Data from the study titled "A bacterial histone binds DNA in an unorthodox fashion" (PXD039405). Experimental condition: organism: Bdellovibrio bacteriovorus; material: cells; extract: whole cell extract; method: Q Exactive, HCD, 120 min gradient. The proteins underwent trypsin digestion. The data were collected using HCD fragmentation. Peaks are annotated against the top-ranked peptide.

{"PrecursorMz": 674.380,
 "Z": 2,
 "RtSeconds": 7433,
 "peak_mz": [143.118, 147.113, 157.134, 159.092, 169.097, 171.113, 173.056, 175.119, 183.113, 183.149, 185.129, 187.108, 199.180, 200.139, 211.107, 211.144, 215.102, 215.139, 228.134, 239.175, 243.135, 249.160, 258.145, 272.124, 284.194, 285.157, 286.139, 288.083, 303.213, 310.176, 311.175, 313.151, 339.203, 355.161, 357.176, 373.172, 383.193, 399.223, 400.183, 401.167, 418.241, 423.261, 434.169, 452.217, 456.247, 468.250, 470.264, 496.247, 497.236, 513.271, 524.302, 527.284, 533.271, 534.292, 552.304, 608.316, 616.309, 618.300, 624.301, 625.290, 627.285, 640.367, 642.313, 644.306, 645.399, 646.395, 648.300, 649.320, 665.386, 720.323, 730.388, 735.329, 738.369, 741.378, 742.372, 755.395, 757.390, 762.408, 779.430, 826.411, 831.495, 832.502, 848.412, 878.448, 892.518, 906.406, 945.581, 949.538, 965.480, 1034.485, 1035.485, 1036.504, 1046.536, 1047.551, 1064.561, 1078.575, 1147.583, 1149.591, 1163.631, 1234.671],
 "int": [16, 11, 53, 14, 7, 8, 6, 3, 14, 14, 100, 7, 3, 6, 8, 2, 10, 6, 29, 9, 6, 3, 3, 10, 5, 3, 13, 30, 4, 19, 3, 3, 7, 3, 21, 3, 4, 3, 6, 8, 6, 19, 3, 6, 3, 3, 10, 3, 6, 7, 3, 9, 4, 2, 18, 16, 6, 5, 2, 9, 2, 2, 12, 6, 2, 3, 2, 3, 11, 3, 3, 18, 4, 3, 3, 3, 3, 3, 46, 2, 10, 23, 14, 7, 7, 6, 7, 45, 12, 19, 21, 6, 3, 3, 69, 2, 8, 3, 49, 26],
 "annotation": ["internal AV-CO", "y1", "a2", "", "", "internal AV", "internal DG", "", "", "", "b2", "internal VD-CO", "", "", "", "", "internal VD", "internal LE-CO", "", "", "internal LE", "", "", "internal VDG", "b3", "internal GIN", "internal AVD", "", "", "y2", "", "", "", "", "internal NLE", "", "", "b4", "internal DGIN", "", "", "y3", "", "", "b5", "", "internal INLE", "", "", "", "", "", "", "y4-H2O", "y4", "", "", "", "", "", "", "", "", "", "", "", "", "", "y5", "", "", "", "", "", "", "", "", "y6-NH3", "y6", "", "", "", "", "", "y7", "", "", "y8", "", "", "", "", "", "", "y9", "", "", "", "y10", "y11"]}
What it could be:
* IAVDGINLEIYK: high, 99%
Formula: C62H102N14O19 | Explained intensity: 56% | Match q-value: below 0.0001 | Neutral mass: 1346.745 Da | Residues whose order the peaks leave open: none
Probably co-isolated: LNPIGDNFIWLSDDDRK, charge 3, m/z 673.34; its peaks: b2 228.134, y2 303.213, y3 418.241, y4 533.271, y5 648.300, y6 735.329, y7 848.412, y8 1034.485, y9 1147.583